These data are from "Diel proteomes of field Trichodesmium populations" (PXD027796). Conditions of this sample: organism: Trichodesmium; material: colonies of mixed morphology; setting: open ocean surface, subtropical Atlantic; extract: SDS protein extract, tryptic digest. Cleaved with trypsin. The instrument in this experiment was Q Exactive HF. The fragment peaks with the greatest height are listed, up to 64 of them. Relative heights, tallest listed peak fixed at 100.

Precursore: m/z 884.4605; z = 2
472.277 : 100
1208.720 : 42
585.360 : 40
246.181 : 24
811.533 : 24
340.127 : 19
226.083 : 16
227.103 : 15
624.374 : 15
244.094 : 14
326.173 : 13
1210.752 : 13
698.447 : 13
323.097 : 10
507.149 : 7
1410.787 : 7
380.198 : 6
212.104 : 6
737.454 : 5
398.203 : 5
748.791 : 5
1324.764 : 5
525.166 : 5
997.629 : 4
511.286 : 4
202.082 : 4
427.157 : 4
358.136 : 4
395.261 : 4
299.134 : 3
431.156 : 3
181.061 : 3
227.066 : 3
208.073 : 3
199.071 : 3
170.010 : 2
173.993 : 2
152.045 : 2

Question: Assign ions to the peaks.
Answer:
  202.082 internal-NS
  212.104 internal-PN
  226.083 b2-H2O
  227.066 b2-NH3
  227.103 internal-PE
  244.094 b2
  246.181 y2
  299.134 internal-PNS
  326.173 internal-PEV
  340.127 b3-H2O
  358.136 b3
  398.203 internal-PNSV
  427.157 b4-H2O
  431.156 internal-NNSD
  472.277 y4
  511.286 internal-PNSVL
  585.360 y5
  624.374 internal-PNSVLI
  698.447 y6
  811.533 y7
  997.629 y9
  1208.720 y11
  1410.787 y13

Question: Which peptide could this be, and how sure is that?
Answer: ENNSDPNSVLILPEVK
Match probability: 99%

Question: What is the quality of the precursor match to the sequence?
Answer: The m/z calculates to 884.4598, so the error is +0.8 ppm.

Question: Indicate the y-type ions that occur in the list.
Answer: y2, y4, y5, y6, y7, y9, y11 and y13.

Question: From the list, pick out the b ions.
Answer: b2 and b3.

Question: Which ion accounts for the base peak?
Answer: m/z 472.277, ion y4, the last 4 residues (PEVK), charge 1+.